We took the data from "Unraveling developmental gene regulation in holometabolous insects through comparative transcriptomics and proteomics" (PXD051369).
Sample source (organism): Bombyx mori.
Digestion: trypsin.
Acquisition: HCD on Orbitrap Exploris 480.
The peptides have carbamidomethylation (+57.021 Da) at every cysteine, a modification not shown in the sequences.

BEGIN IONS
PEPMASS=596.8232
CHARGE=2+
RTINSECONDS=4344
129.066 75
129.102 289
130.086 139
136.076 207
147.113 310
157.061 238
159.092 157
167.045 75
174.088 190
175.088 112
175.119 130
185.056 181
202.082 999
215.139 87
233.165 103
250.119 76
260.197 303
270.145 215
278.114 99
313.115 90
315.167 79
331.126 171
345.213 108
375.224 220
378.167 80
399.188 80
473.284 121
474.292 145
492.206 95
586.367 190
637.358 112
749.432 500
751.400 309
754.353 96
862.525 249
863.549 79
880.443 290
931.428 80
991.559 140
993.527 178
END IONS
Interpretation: NSEIYINAIR
ID confidence: 90%
PTMs: none
Chemical formula: C52H85N15O17
Theoretical neutral mass: 1191.6248 Da
Precursor mass error: +5.9 ppm
Explained intensity: 39%
Cleavages seen: 6 of 9
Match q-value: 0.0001
Protein match: Protein unc-45 homolog B (A0A8R2AMH2)
Protein positions: 195-204
Protein's organism: Bombyx mori
Observed mass: 1191.632 Da
Residues the ladder does not order: N1-S2, N7-I9
Identified fragments: {"175.119": "y1 +R", "473.284": "y4 +NAI", "586.367": "y5 +I", "749.432": "y6 +Y", "991.559": "y8 +EI", "202.082": "b2 +NS", "331.126": "b3 +E", "185.056": "b2-NH3", "313.115": "b3-H2O", "174.088": "a2", "136.076": "imm(Y)"}
Another precursor seems to contribute: SNLENYVDIK [z=2] - y1 147.113, y2 260.197, b3 315.167, y3 375.224, y4 474.292, y5 637.358, y6 751.400, y7 880.443, y8 993.527